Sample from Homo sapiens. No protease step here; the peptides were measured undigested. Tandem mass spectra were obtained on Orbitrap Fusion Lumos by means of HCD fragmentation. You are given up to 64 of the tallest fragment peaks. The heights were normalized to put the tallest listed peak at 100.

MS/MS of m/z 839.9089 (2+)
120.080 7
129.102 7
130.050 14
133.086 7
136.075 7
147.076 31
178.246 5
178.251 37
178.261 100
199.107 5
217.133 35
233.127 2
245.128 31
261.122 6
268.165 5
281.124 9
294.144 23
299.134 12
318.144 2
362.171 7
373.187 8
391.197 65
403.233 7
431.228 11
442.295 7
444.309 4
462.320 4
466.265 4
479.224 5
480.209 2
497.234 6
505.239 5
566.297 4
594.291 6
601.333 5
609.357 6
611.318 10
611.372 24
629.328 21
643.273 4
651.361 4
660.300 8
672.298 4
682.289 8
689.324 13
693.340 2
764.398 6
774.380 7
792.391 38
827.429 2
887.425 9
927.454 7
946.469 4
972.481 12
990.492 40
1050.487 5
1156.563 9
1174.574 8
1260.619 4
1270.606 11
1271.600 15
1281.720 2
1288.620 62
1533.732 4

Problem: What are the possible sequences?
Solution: YPTPGLYPTPSNPFQ
Chance of being right: 98%

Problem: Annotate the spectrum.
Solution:
* 147.076 = y1
* 294.144 = y2
* 391.197 = y3
* 505.239 = y4
* 689.324 = y6
* 887.425 = y8
* 1050.487 = y9
* 261.122 = b2
* 362.171 = b3
* 629.328 = b6
* 792.391 = b7
* 990.492 = b9
* 1174.574 = b11
* 1288.620 = b12
* 130.050 = y1-NH3
* 373.187 = y3-H2O
* 672.298 = y6-NH3
* 611.318 = b6-H2O
* 774.380 = b7-H2O
* 972.481 = b9-H2O
* 1156.563 = b11-H2O
* 1270.606 = b12-H2O
* 1271.600 = b12-NH3
* 233.127 = a2
* 601.333 = a6
* 764.398 = a7
* 1260.619 = a12
* 199.107 = PT internal
* 217.133 = PF-CO internal
* 245.128 = PF internal
* 268.165 = PGL internal
* 281.124 = PSN-H2O internal
* 299.134 = PSN internal
* 431.228 = PGLY internal
* 466.265 = PTPGL internal
* 497.234 = PTPSN internal
* 594.291 = PTPSNP internal
* 120.080 = immonium F
* 136.075 = immonium Y

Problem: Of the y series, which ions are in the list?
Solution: y1, y2, y3, y4, y6, y8 and y9.

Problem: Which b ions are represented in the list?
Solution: b2, b3, b6, b7, b9, b11 and b12.

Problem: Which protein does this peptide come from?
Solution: MAPK-interacting and spindle-stabilizing protein-like (MAPK1IP1L, Q8NDC0), residues 212 to 226.

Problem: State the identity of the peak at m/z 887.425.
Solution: The m/z 887.425 peak is y8, meaning the last 8 residues (PTPSNPFQ), charge 1+.